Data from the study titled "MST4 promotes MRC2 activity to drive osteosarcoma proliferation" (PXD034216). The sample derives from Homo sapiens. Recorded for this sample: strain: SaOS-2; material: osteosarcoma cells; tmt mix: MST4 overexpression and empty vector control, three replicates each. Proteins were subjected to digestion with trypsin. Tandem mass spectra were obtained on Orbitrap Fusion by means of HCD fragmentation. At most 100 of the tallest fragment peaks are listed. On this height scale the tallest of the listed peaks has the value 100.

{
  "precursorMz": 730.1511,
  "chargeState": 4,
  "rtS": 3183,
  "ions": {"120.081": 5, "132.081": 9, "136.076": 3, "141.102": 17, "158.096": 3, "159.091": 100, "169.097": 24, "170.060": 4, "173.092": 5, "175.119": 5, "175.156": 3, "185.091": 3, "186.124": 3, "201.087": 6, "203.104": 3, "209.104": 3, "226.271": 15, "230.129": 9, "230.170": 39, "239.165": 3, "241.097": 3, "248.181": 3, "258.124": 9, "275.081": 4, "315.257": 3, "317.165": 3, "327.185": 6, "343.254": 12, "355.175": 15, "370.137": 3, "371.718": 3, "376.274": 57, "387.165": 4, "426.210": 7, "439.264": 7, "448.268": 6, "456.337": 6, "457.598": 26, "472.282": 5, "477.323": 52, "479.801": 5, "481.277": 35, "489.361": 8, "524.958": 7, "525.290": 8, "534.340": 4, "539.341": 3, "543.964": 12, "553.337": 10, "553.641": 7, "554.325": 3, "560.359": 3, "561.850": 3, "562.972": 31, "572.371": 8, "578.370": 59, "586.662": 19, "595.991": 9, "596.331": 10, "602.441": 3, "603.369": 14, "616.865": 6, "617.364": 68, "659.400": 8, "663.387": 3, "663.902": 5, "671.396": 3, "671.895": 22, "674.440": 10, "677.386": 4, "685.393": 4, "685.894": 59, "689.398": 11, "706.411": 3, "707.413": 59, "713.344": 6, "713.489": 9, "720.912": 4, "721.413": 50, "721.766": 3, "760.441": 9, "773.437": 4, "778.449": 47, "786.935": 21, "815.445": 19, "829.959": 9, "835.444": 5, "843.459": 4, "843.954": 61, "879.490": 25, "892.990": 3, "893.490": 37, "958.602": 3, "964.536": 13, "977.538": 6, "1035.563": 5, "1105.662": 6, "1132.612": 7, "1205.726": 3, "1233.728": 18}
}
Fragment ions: 376.274 y1, 477.323 y2, 239.165 y2^2, 578.370 y3, 707.413 y4, 778.449 y5, 964.536 y6, 1035.563 y7, 1132.612 y8, 343.254 b1, 958.602 b4, 479.801 b4^2, 1105.662 b5, 553.337 b5^2, 1233.728 b6, 617.364 b6^2, 685.894 b7^2, 457.598 b7^3, 721.413 b8^2, 481.277 b8^3, 786.935 b9^2, 524.958 b9^3, 815.445 b10^2, 543.964 b10^3, 843.954 b11^2, 562.972 b11^3, 893.490 b12^2, 595.991 b12^3, 977.538 b14^2, 560.359 y3-18, 689.398 y4-18, 760.441 y5-18, 677.386 b7-17^2, 835.444 b11-17^2, 315.257 a1, 1205.726 a6, 141.102 PA-28 internal, 169.097 PA internal, 173.092 AE-28 internal, 185.091 TT-18 internal, 201.087 AE internal, 203.104 TT internal, 209.104 HA internal, 230.129 AW-28 internal, 258.124 AW internal, 355.175 PAW internal, 387.165 WAE internal, 426.210 PAWA internal, 120.081 imm F, 159.091 imm W, 230.170 intact tag, 525.290 b9^3 isotope, 596.331 b12^3 isotope
First choice: (tmt)-LK(tmt)EEFQHAMGGVPAWAETTK(tmt) 99%
Modified residues: a TMT 6/10/11-plex tag on the N-terminus, a TMT 6/10/11-plex tag on K2 and a TMT 6/10/11-plex tag on K20; Elemental formula: C124[13C]12H212N29[15N]3O36S; Calculated mass: 2916.5776 Da; Mass error: -0.8 ppm; Intensity explained: 79%; Cleavages seen: 17 of 19; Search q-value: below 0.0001; Protein: U3 small nucleolar RNA-associated protein 18 homolog (UTP18, Q9Y5J1)